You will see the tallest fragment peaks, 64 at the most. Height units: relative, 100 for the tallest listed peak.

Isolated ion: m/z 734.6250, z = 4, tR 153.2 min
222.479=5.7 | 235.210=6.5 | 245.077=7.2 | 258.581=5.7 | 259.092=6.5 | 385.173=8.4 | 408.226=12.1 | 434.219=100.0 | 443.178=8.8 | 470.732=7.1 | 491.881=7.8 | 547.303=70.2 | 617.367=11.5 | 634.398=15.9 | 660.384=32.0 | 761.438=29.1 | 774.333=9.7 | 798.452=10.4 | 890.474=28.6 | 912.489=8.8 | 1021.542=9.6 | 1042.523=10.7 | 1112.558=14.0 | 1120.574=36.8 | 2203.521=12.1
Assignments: 245.077: int(DE) | 259.092: int(EE) | 408.226: b4 | 434.219: y4 | 547.303: y5 | 617.367: b6-NH3 | 634.398: b6 | 660.384: y6 | 761.438: y7 | 890.474: y8 | 912.489: b8 | 1112.558: b10 | 1120.574: y10
Plausible peptides:
1. NPPVILYDEATSSLDSITEETILGAMR: 0.90
Modifications: none
Monoisotopic mass: 2934.4532 Da
Intensity explained: 78%
Bond coverage: 10 of 26
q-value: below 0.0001
Residues the ladder does not order: N1-V4, Y7-D8, E9-A10, T11-I17, T18-E19, G24-R27

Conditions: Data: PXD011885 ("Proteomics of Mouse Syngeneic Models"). The specimen is from Mus musculus. Recorded for this sample: strain: A20; tumor type: B cell lymphoma; extract: membrane-enriched fraction. Proteins were proteolysed with trypsin. How were the spectra acquired? On Q Exactive, using HCD.